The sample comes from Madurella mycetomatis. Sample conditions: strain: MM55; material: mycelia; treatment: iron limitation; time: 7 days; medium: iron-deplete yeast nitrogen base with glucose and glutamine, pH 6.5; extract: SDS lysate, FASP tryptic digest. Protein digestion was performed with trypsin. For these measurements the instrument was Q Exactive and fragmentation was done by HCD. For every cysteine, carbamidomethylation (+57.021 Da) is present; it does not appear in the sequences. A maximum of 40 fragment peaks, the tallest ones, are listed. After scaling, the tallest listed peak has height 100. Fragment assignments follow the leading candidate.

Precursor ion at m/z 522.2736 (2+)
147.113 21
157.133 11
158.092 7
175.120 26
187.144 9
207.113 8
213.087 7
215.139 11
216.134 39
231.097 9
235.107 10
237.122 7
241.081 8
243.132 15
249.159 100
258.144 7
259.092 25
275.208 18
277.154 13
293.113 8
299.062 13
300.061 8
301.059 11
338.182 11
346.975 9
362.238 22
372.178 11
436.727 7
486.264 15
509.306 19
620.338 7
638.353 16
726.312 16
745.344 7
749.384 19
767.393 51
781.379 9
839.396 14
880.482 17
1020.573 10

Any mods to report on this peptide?
No modifications to list.

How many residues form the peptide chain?
8 amino acid residues.

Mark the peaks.
147.113 [y1 +K] | 275.208 [y2 +K] | 362.238 [y3 +S] | 509.306 [y4 +F] | 638.353 [y5 +E] | 767.393 [y6 +E] | 880.482 [y7 +L] | 277.154 [b2 +YL] | 620.338 [y5-H2O] | 749.384 [y6-H2O] | 249.159 [a2] | 207.113 [internal-FS-CO] | 215.139 [internal-LE-CO] | 216.134 [internal-SK] | 231.097 [internal-EE-CO] | 235.107 [internal-FS] | 241.081 [internal-EE-H2O] | 243.132 [internal-LE] | 259.092 [internal-EE] | 372.178 [internal-LEE]

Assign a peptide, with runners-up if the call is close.
YLEEFSKK (0.99)

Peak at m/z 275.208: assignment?
mz=275.208; ion=y2; description=the last 2 residues (KK), charge 1+

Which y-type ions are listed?
y1, y2, y3, y4, y5, y6 and y7.